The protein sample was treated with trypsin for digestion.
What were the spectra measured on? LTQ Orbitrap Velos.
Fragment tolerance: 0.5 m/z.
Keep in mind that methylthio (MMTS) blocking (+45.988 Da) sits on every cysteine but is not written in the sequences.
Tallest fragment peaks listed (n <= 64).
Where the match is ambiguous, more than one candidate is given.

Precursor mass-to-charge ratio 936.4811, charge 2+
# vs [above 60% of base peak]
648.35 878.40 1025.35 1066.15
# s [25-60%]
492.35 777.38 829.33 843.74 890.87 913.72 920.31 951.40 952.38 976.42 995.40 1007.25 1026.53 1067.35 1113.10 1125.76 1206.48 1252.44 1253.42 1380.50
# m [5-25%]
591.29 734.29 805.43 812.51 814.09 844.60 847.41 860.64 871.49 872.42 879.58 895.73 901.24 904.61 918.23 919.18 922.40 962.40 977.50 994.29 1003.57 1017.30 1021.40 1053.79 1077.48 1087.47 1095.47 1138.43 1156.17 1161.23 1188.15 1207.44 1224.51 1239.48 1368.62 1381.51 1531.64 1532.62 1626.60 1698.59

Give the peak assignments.
492.35 → y4+
591.29 → y5+
648.35 → y6+
734.29 → b6+
777.38 → y7+
829.33 → b7-H2O+
847.41 → b7+
878.40 → y8+
976.42 → b8-H2O+
1025.35 → y9+
1026.53 → y9+ isotope
1077.48 → b9-H2O+
1095.47 → b9+
1138.43 → y10+
1206.48 → b10-H2O+
1207.44 → b10-H2O+ isotope
1224.51 → b10+
1239.48 → y11+
1368.62 → y12+
1380.50 → b12+
1381.51 → b12+ isotope
1531.64 → y13+
1532.62 → y13+ isotope

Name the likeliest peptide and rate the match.
* NLIYETLFTEGVM(ox)VAR 0.99

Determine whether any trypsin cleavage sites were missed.
There are none.

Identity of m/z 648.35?
m/z 648.35 is assigned as y6+, that is, the last 6 residues (GVMVAR), charge 1+.

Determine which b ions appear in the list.
b6, b7, b9, b10 and b12.